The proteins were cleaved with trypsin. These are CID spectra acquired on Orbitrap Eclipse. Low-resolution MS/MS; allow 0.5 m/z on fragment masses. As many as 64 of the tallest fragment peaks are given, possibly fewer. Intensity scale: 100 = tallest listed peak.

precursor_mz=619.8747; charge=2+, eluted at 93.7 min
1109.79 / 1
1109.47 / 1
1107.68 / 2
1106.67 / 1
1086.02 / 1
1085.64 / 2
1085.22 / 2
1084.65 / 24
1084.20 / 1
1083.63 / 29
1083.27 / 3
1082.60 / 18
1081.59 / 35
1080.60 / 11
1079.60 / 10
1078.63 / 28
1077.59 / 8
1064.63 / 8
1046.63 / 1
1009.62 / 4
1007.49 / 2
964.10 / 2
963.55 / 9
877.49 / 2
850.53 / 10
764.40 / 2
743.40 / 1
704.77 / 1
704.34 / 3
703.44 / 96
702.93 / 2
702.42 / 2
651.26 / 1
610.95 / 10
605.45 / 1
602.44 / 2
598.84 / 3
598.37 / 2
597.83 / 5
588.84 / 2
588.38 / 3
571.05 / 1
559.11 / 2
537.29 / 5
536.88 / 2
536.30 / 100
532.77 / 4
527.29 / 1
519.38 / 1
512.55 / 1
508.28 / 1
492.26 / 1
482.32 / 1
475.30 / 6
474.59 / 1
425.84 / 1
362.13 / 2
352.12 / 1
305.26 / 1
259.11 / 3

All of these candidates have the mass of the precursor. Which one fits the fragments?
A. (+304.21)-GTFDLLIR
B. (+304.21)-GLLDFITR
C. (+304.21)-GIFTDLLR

Select B ((+304.21)-GLLDFITR). The matched b and y ions number 3 for A, 11 for B and 6 for C.

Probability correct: 99%
Identified fragments:
536.30: y4
703.44: b4
850.53: b5
610.95: prec-H2O(2+)
963.55: b6
1064.63: b7
475.30: b2
588.38: b3
704.34: b4+i
259.11: y2-NH3
877.49: y7
764.40: y6